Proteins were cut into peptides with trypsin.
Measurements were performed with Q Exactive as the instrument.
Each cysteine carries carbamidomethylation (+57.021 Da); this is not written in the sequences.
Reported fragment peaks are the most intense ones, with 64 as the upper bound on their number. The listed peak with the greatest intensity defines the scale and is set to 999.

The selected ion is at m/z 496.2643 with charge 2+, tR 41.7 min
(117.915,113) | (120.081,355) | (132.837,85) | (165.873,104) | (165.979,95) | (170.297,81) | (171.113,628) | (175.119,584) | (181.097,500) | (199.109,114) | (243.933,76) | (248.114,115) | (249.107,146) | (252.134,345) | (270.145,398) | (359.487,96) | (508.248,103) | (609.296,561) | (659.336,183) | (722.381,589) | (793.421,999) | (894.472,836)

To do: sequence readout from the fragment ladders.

Converting the precursor at m/z 496.2643 (2+) to neutral mass gives 990.514 Da.

Reading from the C-terminal end, the y series starts at water plus a proton (19.018):
y1 175.119: +156.101 = R
y(n) 508.248: +333.129 = tentatively F + W, or M(+15.99) + W, order unknown
y(n) 609.296: +101.048 = T
y(n) 722.381: +113.085 = L/I
y(n) 793.421: +71.040 = A
y(n) 894.472: +101.051 = T
Remaining mass between the last y ion and MH+: 97.05 = P

b-ion ladder, read starting at the N-terminus, from a single proton (1.007):
b2 199.109: +198.102 = tentatively P + T, order unknown
b3 270.145: +71.036 = A

From these steps alone: PTALT[333.129]R. L = Leu or Ile.

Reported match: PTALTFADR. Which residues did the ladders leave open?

FAD accounts for the 333.129 gap (calc. 333.132).
Whole peptide: calculated 990.513 Da, measured 990.514.

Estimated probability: 0.99
Peak assignments:
  793.421 y7
  894.472 y8
  171.113 a2
  722.381 y6
  175.119 y1
  609.296 y5
  181.097 b2-H2O
  270.145 b3
  120.081 imm. F
  252.134 b3-H2O
  199.109 b2
  508.248 y4